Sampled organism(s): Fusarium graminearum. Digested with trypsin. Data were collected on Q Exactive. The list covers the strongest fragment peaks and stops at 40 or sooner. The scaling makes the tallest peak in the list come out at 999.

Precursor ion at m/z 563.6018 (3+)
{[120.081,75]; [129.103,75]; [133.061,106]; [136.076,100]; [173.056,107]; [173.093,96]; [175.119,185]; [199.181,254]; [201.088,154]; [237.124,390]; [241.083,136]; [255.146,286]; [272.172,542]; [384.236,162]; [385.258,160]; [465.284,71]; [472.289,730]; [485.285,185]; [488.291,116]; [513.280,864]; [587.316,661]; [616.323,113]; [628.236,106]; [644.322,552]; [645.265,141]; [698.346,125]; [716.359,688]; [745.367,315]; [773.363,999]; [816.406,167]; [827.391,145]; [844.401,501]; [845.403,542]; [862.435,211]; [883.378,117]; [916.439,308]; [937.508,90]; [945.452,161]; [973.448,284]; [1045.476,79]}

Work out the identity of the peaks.
120.081: b2-NH3²⁺
173.093: int EA-CO
175.119: y1
201.088: int EA
255.146: y2-NH3
272.172: y2
384.236: b3
385.258: y3
472.289: y4
485.285: a4
513.280: b4
587.316: y5
616.323: a5
644.322: b5
698.346: y6-H2O
716.359: y6
745.367: a6
773.363: b6
816.406: a7
827.391: y7-H2O
844.401: b7
845.403: y7
916.439: y8
945.452: a8
973.448: b8
1045.476: y9

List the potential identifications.
  RVQEMEAEEDSLPR - very high, 99%

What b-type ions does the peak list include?
b3, b4, b5, b6, b7 and b8.

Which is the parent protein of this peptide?
RING-CH-type domain-containing protein (MDCFG202_LOCUS389565, A0A9N8WV03, Gibberella zeae), residues 778 to 791 (not unique: other genes encoding it, 1).